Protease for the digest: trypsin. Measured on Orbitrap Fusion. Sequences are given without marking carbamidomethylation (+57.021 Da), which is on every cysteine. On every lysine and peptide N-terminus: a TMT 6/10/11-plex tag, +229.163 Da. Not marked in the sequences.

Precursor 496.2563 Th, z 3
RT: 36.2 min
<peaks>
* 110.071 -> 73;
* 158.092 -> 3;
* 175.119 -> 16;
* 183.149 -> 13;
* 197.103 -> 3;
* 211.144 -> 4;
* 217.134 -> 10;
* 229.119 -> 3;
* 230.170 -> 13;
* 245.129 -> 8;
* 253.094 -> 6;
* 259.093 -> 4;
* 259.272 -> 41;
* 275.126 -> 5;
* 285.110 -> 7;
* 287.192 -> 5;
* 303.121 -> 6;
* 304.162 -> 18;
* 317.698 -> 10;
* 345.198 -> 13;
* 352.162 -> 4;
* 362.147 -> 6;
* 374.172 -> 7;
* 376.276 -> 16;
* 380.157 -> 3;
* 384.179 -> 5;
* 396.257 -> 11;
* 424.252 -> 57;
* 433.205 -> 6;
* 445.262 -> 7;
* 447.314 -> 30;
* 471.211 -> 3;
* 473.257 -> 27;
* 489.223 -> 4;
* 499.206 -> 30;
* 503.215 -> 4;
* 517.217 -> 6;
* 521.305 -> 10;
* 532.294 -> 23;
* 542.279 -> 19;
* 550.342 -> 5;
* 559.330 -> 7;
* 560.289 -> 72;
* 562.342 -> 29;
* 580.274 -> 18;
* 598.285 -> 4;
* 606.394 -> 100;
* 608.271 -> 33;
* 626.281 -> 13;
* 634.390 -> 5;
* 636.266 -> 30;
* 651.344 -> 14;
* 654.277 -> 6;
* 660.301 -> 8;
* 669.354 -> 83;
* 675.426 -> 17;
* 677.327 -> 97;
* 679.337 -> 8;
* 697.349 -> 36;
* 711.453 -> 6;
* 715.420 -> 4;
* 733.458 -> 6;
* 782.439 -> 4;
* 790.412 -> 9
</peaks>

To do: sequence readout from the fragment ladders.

The precursor ion (m/z 496.2563, charge 3+) has a neutral mass of 1485.747 Da.

From a start of water plus a proton (19.018), the y ions read from the C-terminal end:
y1 175.119: +156.101 = R
y2 304.162: +129.043 = E
y3 433.205: +129.043 = E
y4 580.274: +147.069 = F
y5 677.327: +97.053 = P
y6 790.412: +113.085 = L/I
From the end of the y ladder to the whole peptide (MH+): 696.34 = unidentified residues

b ions: N-terminus first, starting mass one proton (1.007):
b1 345.198: +344.191 = D with the terminal +229.16
b2 473.257: +128.059 = Q
b3 560.289: +87.032 = S
b4 697.349: +137.060 = H

The peptide DQSHLPFEER is the match, with a theoretical mass of 1485.741 Da. Caveat: nothing in these steps tells L from I.

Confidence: secure, 99%
Fragment ions:
y5 677.327
a4 669.354
Imm-H 110.071
b3 560.289
b4 697.349
b2 473.257
a3 532.294
b3-H2O 542.279
y4 580.274
y2 304.162
y1 175.119
cleaved tag 230.170
b1 345.198
y6 790.412
y5-NH3 660.301
b4-H2O 679.337
internal-PFE 374.172
a2 445.262
y3 433.205
internal-PFEE 503.215
y1-NH3 158.092